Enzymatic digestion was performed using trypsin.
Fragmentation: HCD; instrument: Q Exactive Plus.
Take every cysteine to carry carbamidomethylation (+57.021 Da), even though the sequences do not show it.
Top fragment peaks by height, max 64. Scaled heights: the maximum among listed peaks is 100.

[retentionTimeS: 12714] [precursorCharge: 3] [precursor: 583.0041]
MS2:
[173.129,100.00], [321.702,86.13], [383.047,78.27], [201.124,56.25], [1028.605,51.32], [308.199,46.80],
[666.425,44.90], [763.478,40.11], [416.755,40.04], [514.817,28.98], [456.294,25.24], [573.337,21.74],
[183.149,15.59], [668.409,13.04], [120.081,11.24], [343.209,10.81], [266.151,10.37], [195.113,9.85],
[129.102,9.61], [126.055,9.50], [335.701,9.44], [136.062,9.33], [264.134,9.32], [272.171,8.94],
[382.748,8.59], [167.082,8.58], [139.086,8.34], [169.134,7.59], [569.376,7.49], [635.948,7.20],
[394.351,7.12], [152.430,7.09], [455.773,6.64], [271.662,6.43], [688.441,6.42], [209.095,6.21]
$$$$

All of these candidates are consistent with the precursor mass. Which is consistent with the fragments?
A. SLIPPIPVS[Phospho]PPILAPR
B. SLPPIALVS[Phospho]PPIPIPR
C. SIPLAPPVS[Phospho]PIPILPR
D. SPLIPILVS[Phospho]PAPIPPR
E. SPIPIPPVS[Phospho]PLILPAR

Answer A: SLIPPIPVS[Phospho]PPILAPR. How many b and y ions does each candidate match? 7 for A, 2 for B, 2 for C, 1 for D and 3 for E.

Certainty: secure
Marked peaks:
m/z 173.129: a2+
m/z 195.113: int. PP
m/z 201.124: b2+
m/z 272.171: y2+
m/z 308.199: int. IPP
m/z 343.209: y3+
m/z 416.755: y8-H3PO4++
m/z 456.294: y4+
m/z 514.817: y10-H3PO4++
m/z 569.376: y5+
m/z 666.425: y6+
m/z 668.409: y13-H3PO4++
m/z 763.478: y7+
m/z 1028.605: y10-H3PO4+